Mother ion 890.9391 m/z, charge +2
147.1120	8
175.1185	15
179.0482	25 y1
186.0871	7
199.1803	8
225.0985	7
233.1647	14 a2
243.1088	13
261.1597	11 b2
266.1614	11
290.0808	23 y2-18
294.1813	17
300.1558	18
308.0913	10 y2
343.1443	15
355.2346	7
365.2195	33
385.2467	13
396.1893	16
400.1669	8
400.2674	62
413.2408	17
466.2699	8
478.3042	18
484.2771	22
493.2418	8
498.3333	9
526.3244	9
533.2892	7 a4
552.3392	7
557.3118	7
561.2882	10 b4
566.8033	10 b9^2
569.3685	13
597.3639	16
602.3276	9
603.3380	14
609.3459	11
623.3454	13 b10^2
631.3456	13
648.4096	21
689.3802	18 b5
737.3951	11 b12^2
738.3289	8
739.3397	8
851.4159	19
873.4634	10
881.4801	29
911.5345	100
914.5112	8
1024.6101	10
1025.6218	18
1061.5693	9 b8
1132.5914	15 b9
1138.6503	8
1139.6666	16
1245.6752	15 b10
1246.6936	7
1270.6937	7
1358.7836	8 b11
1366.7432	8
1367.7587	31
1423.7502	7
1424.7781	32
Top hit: LFYHKPQFAILDEC(+57.02)
P(correct): 99%
Could also be: nothing close
PTMs: carbamidomethylation on C14
Elemental formula: C84H121N19O22S
Mass error: -1.0 ppm
Source protein: ATP-binding cassette sub-family D member 3 (ABCD3, P28288)
Residues: 584-597
Species: Homo sapiens
Measured neutral mass: 1779.864 Da
Residues the ladder does not order: L1-F2, Y3-H4, P6-F8

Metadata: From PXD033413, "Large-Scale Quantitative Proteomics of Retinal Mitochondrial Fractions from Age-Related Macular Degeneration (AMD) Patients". Biological source: Homo sapiens. Sample details: material: retinal pigment epithelium, organelle-enriched fraction; clinical group: early AMD (Minnesota Grading System stage 2). Digestion enzyme: trypsin. Analysis was carried out on Orbitrap Fusion Lumos.